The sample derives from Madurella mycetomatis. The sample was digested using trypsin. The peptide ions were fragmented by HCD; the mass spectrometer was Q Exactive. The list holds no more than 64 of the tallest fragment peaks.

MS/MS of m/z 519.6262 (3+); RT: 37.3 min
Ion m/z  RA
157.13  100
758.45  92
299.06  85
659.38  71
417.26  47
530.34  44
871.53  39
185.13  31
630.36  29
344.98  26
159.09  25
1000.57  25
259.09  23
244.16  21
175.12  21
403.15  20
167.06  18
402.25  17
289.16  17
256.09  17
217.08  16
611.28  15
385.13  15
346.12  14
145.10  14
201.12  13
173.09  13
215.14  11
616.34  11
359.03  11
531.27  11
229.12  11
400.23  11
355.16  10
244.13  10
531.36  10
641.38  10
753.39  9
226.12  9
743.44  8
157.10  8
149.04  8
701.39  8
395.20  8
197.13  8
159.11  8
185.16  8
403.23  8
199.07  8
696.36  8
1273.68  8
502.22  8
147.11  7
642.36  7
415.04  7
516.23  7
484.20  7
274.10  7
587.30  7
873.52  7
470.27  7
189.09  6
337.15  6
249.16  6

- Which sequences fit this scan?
  AIVGSEEIVEIGGRK
Probability: 99%
Lower-ranked matches: none found

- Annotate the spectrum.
  157.13 -> a2+, 758.45 -> y7+, 659.38 -> y6+, 417.26 -> y4+, 530.34 -> y5+, 871.53 -> y8+, 185.13 -> b2+, 1000.57 -> y9+, 259.09 -> int(EE), 403.15 -> int(GSEE), 256.09 -> int(GSE-H2O), 217.08 -> int(SE), 346.12 -> int(SEE), 201.12 -> int(VE-CO), 229.12 -> int(VE), 400.23 -> y4-NH3+, 244.13 -> int(VGS), 641.38 -> y6-H2O+, 226.12 -> int(VGS-H2O), 157.10 -> int(VG), 199.07 -> int(SE-H2O), 1273.68 -> y12+, 147.11 -> y1+, 274.10 -> int(GSE), 189.09 -> int(SE-CO)